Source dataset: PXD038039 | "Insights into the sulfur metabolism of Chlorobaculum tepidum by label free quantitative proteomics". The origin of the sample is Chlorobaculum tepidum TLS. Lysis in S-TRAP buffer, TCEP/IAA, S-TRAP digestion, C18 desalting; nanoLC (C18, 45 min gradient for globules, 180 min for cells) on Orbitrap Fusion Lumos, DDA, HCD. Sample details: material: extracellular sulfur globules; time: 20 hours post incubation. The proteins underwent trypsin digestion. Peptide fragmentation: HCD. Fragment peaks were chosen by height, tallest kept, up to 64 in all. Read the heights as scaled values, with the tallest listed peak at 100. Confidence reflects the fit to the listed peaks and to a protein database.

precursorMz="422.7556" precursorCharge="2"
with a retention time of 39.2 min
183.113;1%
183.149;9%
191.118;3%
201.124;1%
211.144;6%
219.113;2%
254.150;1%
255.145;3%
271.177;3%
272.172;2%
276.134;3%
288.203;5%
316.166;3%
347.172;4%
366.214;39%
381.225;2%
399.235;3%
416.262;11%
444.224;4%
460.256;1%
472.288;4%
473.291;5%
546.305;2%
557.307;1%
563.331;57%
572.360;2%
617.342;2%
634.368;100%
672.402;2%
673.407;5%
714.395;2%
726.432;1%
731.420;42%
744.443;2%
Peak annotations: 183.149 -> a2; 191.118 -> internal-AF-CO; 211.144 -> b2; 219.113 -> internal-AF; 271.177 -> y2-NH3; 276.134 -> internal-FQ; 288.203 -> y2; 316.166 -> internal-PAF; 347.172 -> internal-AFQ; 366.214 -> y6²⁺; 399.235 -> y3-NH3; 416.262 -> y3; 444.224 -> internal-PAFQ; 460.256 -> internal-AFQI; 546.305 -> y4-NH3; 557.307 -> b5; 563.331 -> y4; 617.342 -> y5-NH3; 634.368 -> y5; 714.395 -> y6-NH3; 731.420 -> y6
Proposed peptide: LPAFQIR (0.99)
Modified residues: none
Elemental formula: C40H65N11O9
Theoretical neutral mass: 843.4967 Da
Error: -0.0 ppm
Intensity explained: 91%
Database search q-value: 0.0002
Neutral mass: 843.497 Da